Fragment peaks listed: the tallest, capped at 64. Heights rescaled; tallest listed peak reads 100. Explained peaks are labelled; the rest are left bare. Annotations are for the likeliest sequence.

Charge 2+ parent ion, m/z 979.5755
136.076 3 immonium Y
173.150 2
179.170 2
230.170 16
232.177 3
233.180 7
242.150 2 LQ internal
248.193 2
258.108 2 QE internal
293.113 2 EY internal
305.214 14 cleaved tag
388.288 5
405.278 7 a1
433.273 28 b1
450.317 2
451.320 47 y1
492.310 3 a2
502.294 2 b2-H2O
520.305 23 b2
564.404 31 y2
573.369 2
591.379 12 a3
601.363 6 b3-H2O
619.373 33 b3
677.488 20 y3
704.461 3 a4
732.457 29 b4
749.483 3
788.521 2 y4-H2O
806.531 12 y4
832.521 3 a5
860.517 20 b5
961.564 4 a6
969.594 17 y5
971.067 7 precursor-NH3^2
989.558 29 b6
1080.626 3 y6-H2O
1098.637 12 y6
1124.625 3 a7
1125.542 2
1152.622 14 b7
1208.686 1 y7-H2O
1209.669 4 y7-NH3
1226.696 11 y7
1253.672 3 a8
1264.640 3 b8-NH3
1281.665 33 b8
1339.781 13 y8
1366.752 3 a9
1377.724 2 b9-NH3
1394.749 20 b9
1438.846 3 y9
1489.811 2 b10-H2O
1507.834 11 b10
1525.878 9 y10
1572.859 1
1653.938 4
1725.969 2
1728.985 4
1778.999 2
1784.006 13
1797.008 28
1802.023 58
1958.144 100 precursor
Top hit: [TMTpro]-QSVLQEYEILK[TMTpro] - almost certain
Molecular formula: C77[13C]14H150N16[15N]4O26
Monoisotopic mass: 1957.1381 Da
Bonds covered: 10 of 10
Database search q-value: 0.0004
Protein match: non-specific serine/threonine protein kinase (SPEG, A0A9F5IYB1)
Location: 3195-3205
Organism: Python bivittatus
Precursor neutral mass: 1957.136 Da
Residues the ladder does not order: none

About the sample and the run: Organism(s): Python bivittatus. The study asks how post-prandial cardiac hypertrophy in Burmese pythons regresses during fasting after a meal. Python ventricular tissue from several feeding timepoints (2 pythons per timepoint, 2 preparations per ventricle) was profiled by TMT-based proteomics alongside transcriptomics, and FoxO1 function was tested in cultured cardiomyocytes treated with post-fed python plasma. Recorded for this sample: material: heart ventricle tissue; mixed: pooled feeding timepoints (TMT multiplex). Proteins were cut into peptides with trypsin. The peptides were measured on Q Exactive HF-X. Multiply charged fragments may be listed at their singly charged m/z, since the data were charge-deconvoluted.